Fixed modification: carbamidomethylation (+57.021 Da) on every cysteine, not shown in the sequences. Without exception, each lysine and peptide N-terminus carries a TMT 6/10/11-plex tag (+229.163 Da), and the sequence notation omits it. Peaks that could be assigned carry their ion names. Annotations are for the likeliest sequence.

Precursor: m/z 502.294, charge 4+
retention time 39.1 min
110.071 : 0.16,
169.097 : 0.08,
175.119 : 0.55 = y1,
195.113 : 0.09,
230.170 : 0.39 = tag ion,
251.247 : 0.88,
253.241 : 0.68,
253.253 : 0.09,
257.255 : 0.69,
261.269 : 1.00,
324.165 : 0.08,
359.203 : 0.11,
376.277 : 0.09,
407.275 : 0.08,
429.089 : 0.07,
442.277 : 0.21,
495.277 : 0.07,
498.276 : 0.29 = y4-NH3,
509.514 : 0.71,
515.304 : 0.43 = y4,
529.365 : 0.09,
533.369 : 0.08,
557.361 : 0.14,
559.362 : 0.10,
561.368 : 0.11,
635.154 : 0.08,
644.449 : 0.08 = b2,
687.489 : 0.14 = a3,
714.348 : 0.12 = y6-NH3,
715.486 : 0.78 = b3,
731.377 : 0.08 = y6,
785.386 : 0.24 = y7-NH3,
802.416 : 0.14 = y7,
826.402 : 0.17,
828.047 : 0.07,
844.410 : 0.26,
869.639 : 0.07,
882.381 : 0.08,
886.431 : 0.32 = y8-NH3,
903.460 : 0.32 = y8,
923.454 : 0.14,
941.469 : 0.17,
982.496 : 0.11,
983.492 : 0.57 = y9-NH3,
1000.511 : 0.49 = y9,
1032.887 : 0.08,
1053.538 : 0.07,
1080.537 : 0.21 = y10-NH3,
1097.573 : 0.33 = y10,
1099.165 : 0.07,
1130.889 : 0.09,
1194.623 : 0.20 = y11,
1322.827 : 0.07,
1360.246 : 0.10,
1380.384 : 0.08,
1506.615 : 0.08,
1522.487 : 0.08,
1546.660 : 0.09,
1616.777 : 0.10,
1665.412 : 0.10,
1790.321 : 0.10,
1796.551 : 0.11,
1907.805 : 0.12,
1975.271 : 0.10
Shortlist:
#1 KGAPPPPTASEPSRR, probability 99%
Modified residues: only the fixed ones; Share of listed intensity explained: 41%; Source protein: Transcription elongation regulator 1 (MGAL_10B061028, A0A8B6FQY8); Position in protein: 972-986; Neutral mass: 2005.147 Da; Order not shown by the fragments: K1-G2, S10-E11, P12-R14

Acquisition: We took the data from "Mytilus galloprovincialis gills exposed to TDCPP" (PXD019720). Source organism: Mytilus galloprovincialis. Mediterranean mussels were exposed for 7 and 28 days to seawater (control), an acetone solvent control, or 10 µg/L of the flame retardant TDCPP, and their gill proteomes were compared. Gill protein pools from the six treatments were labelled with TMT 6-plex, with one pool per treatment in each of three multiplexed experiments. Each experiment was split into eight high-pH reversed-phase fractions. Experimental condition: run type: fraction series; material: gills; mixed conditions: control, solvent control (acetone) and TDCPP 10 µg/L at 7 and 28 days; extract: high pH reversed-phase peptide fraction; fraction: fraction 7. Proteins were digested with trypsin. Note that the instrument was LTQ Orbitrap Elite.